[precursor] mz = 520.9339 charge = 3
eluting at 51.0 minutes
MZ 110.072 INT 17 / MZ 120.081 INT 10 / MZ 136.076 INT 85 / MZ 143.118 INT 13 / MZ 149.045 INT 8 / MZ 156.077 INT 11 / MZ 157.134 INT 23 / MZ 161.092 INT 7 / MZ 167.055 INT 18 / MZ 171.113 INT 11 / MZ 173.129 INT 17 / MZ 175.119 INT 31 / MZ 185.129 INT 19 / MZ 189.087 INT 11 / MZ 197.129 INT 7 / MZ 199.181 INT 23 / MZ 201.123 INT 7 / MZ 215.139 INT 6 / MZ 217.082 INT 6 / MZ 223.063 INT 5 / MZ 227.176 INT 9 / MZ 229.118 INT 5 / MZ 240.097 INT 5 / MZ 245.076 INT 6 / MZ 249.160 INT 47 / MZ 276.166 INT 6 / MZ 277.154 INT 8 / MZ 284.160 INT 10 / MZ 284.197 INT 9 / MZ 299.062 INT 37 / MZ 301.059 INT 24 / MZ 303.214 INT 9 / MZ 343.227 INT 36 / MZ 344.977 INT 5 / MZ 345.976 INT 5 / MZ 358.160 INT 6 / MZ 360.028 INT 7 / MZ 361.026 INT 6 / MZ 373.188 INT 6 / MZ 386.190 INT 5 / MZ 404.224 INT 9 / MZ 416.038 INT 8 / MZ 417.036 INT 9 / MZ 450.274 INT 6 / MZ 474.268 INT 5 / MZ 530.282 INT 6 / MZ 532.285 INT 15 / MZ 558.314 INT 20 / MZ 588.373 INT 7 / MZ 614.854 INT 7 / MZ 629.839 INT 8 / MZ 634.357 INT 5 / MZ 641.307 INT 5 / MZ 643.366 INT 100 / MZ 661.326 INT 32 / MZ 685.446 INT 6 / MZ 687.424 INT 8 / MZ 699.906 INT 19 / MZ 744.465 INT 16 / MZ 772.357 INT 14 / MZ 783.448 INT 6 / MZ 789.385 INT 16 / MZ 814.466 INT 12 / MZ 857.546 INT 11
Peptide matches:
  TSLLDELQEQQTR, probability 99%
Molecular formula: C64H109N19O26
Mass error: +0.5 ppm
Bonds covered: 8 of 12
Protein: Glutathionylspermidine synthase pre-ATP-grasp-like domain-containing protein (FRAAL4660, Q0RGT4)
Precursor neutral mass: 1559.780 Da
Order taken from the database: T1-S2, L3-D5, E6-L7
Matched peaks:
y1: 175.12
y2: 276.17
y3: 404.22
y4: 532.29
y5: 661.33
y6: 789.39
b2: 189.09
b5: 530.28
y6-NH3: 772.36
y6-H2O++: 386.19
b3-H2O: 284.16
b6-H2O: 641.31
a2: 161.09

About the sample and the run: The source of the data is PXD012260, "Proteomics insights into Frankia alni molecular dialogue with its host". Species: Frankia alni ACN14a. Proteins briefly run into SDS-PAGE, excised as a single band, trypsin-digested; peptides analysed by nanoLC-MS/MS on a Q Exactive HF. Experimental condition: strain: ACN14a. Enzymatic digestion was performed using trypsin.